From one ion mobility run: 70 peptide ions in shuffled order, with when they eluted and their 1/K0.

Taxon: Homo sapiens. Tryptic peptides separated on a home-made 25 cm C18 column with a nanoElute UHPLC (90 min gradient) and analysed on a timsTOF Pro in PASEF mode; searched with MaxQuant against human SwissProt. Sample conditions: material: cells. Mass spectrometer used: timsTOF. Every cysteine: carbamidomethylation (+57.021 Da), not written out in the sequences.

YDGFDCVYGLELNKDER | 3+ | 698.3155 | 56.3 min | 0.973
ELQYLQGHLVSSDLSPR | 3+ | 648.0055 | 50.1 min | 0.877
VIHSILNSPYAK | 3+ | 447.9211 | 32.9 min | 0.776
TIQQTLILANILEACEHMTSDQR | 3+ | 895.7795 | 83.0 min | 0.992
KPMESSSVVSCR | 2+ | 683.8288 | 9.8 min | 0.983
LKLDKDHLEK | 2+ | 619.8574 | 11.1 min | 0.943
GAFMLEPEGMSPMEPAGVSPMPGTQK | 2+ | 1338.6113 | 75.0 min | 1.340
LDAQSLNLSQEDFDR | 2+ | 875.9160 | 51.4 min | 1.096
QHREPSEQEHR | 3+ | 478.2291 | 3.1 min | 0.782
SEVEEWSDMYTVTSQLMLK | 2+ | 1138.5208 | 84.6 min | 1.248
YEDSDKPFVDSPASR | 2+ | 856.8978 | 23.2 min | 1.062
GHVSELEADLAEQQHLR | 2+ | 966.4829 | 35.9 min | 1.235
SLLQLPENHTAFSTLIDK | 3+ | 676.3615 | 69.0 min | 0.857
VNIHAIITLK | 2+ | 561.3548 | 47.7 min | 0.943
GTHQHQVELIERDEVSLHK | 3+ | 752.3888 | 21.8 min | 0.980
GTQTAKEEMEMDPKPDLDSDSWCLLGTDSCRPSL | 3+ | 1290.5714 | 67.1 min | 1.223
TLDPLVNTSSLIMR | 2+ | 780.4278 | 71.9 min | 1.061
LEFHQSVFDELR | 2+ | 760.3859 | 54.5 min | 1.033
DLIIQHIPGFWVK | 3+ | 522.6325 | 81.9 min | 0.820
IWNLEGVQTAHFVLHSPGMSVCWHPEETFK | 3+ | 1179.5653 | 73.7 min | 1.274
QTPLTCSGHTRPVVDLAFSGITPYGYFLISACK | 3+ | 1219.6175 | 82.1 min | 1.163
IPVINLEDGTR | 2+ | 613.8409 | 49.8 min | 0.926
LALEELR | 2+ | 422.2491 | 38.8 min | 0.819
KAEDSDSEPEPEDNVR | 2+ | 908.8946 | 9.4 min | 1.089
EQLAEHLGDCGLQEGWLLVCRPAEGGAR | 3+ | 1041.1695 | 67.1 min | 1.205
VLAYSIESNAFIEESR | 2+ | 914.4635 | 62.0 min | 1.137
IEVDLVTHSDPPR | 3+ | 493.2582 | 35.3 min | 0.867
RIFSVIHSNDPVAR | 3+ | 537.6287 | 28.1 min | 0.842
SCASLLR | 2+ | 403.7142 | 18.6 min | 0.779
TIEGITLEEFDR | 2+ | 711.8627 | 62.1 min | 1.004
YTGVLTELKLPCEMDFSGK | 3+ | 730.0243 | 73.9 min | 0.899
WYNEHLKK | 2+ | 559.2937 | 9.5 min | 0.901
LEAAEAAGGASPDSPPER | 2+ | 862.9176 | 20.3 min | 1.077
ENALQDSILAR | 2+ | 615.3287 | 44.1 min | 0.938
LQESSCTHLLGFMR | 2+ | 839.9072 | 49.0 min | 1.127
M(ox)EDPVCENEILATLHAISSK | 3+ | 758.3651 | 78.4 min | 1.001
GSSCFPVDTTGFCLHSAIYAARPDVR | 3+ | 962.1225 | 61.4 min | 1.103
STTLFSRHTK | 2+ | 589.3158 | 15.3 min | 0.912
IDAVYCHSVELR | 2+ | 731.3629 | 32.7 min | 1.049
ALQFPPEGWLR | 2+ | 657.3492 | 74.2 min | 0.952
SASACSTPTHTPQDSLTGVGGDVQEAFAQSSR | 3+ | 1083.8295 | 53.8 min | 1.060
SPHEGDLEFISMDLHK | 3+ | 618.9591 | 50.4 min | 0.891
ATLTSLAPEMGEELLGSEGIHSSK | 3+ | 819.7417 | 73.1 min | 1.095
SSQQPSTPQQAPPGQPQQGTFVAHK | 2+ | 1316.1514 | 22.1 min | 1.301
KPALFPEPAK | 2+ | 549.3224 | 26.3 min | 0.879
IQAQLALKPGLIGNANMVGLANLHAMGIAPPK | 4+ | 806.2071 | 78.2 min | 1.070
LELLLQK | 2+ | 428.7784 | 46.9 min | 0.798
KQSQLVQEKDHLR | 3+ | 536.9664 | 7.8 min | 0.829
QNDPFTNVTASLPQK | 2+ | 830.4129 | 51.0 min | 1.076
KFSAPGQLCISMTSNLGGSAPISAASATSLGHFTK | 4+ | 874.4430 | 67.9 min | 1.108
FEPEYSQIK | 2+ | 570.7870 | 29.7 min | 0.905
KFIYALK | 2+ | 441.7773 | 29.5 min | 0.828
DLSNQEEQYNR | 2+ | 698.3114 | 14.5 min | 0.964
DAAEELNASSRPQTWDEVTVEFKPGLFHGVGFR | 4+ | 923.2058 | 74.0 min | 1.088
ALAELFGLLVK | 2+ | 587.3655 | 86.8 min | 0.924
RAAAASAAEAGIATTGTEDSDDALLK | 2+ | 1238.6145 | 40.2 min | 1.346
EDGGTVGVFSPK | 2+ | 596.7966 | 32.0 min | 0.916
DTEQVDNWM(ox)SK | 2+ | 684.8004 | 21.9 min | 0.952
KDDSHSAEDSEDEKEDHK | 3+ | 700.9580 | 4.5 min | 0.858
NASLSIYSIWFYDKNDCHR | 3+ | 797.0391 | 68.5 min | 1.022
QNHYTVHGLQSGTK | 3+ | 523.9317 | 9.6 min | 0.825
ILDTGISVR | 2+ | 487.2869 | 36.1 min | 0.857
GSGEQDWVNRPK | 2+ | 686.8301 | 14.4 min | 0.995
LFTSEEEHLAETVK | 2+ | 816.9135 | 40.9 min | 1.144
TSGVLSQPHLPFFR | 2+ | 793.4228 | 63.4 min | 1.091
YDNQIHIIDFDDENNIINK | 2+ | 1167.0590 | 62.8 min | 1.271
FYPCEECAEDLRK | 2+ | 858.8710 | 28.5 min | 1.084
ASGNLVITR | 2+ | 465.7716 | 21.4 min | 0.807
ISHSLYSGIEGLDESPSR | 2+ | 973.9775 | 44.2 min | 1.147
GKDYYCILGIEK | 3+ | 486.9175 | 47.2 min | 0.775